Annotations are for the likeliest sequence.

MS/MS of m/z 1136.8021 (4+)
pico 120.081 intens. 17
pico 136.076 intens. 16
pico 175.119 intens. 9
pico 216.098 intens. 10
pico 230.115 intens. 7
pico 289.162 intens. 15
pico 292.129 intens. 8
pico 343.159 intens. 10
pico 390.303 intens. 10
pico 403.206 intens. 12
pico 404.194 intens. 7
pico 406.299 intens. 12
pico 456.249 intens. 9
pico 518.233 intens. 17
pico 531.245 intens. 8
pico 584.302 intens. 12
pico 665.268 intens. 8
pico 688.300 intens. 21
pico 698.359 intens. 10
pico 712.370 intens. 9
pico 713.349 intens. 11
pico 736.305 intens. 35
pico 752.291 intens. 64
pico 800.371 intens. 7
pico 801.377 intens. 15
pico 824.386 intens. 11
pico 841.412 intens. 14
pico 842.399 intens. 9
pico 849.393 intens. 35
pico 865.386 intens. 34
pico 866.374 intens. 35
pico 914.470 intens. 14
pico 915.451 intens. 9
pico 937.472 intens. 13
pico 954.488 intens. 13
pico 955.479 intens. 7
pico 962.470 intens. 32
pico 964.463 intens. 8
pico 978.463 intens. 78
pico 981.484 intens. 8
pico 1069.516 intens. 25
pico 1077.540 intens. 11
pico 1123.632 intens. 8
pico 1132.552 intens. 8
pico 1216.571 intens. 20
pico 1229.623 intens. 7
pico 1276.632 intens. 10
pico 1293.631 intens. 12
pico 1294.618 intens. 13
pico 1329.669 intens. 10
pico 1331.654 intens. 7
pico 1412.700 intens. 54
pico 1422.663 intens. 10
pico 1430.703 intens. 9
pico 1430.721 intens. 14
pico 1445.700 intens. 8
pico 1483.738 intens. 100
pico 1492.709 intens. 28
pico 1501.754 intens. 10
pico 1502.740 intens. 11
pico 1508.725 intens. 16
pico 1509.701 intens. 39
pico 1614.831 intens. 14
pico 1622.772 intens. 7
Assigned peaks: 120.081 = F immonium; 136.076 = Y immonium; 175.119 = y1; 216.098 = internal-SQ; 230.115 = internal-QT; 289.162 = y2; 292.129 = internal-YQ; 343.159 = b3; 403.206 = y3; 456.249 = b4; 518.233 = y4; 584.302 = b5; 665.268 = y5; 688.300 = y6-CH4SO; 712.370 = b6; 752.291 = y6; 824.386 = b7-NH3; 841.412 = b7; 865.386 = y7; 914.470 = y8-CH4SO; 937.472 = b8-NH3; 954.488 = b8; 978.463 = y8; 981.484 = y17-H2O 2+; 1069.516 = b9; 1077.540 = y9; 1132.552 = precursor-NH3 4+; 1216.571 = b10; 1293.631 = y11; 1329.669 = b11; 1412.700 = b12-H2O; 1422.663 = y12; 1430.721 = b12; 1483.738 = b13-H2O; 1501.754 = b13; 1509.701 = y13; 1614.831 = b14; 1622.772 = y14
Proposed peptides:
#1 LDNLQQEIDFLTALYQAELSQMQTQISETN[+0.9840]VILSM[+15.9949]DNNR (95%)
Mods: deamidation on N30 and oxidation on M35
Calculated monoisotopic mass: 4543.1734 Da
Error: +1.3 ppm
Matched intensity: 67%
Observed mass: 4543.179 Da
Order taken from the database: L1-N3, Y15-Q25, T29-N30

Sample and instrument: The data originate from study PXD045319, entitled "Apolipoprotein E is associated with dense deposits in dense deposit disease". The sample comes from Homo sapiens. Sample conditions: material: laser-microdissected glomeruli (FFPE kidney biopsy). Protease for the digest: trypsin.